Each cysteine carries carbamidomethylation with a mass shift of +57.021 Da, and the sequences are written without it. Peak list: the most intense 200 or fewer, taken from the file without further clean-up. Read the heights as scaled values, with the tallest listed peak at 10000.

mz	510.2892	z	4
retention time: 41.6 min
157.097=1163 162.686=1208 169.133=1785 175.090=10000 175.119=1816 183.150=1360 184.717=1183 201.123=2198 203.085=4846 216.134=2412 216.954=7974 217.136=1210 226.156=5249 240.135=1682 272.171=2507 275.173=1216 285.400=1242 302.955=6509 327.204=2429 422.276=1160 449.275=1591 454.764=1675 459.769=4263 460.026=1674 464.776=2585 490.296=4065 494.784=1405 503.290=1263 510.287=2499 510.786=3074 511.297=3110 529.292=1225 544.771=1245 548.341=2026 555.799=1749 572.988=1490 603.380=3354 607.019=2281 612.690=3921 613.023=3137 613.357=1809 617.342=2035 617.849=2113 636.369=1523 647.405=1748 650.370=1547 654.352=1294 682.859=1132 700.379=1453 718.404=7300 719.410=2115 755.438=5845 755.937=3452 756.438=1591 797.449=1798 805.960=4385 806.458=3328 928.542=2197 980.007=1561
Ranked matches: {"MAPKTPIKNEPIDLSKQK": "99%"}
Modified residues: none | Formula: C90H156N24O27S | Monoisotopic mass: 2037.1292 Da | Error: -0.8 ppm | Source protein: Transcription factor E2F7 (E2F7, Q96AV8) | Organism: Homo sapiens | Precursor neutral mass: 2037.128 Da
Labelled peaks: 175.090: a2; 718.404: y6; 755.438: y13^2; 226.156: internal PK; 203.085: b2; 805.960: y14^2; 459.769: y16^4; 490.296: y4; 612.690: y16^3; 755.937: y13^2+i; 603.380: y5; 806.458: y14^2+i; 613.023: y16^3+i; 464.776: y8^2; 510.287: precursor^4; 327.204: internal PKT; 216.134: internal SK; 201.123: internal LS; 928.542: y8; 719.410: y6+i; 613.357: y16^3+2i; 797.449: y14-17^2; 555.799: b10^2; 756.438: y13^2+2i; 650.370: y11^2; 636.369: y17^3; 529.292: y9^2; 275.173: y2

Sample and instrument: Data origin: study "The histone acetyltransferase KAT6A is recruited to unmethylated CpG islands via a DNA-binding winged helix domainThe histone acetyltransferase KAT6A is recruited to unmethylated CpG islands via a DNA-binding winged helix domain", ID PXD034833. Sample from Homo sapiens. Recorded for this sample: strain: HEK293; material: cells; extract: FLAG immunoprecipitation. Enzyme: trypsin. These are HCD spectra acquired on Q Exactive HF.